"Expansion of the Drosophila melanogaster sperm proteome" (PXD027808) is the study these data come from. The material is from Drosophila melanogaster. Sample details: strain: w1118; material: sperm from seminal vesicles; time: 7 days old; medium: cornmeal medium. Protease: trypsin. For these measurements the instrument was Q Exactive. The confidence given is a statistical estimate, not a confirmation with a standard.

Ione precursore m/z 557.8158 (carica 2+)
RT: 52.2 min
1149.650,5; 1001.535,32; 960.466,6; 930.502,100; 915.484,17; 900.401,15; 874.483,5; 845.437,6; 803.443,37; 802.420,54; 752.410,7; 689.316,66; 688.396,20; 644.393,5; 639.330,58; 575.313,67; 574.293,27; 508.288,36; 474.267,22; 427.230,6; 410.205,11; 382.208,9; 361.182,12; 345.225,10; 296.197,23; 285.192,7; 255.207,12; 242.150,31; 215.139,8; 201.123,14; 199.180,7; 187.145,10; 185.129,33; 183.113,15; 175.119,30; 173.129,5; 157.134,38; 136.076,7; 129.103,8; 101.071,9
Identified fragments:
y1: 175.119
y3: 361.182
y4: 474.267
y5: 575.313
y6: 688.396
y9: 930.502
y10: 1001.535
b2: 185.129
b3: 242.150
b5: 427.230
b5-NH3: 410.205
a2: 157.134
internal LT-CO: 187.145
internal LT: 215.139
Leading candidate: LAGANLTLADR 99%
Modified residues: none
Protein: asparaginase (Dmel\CG8526, Q9VH61)
Species: Drosophila melanogaster
Observed mass: 1113.617 Da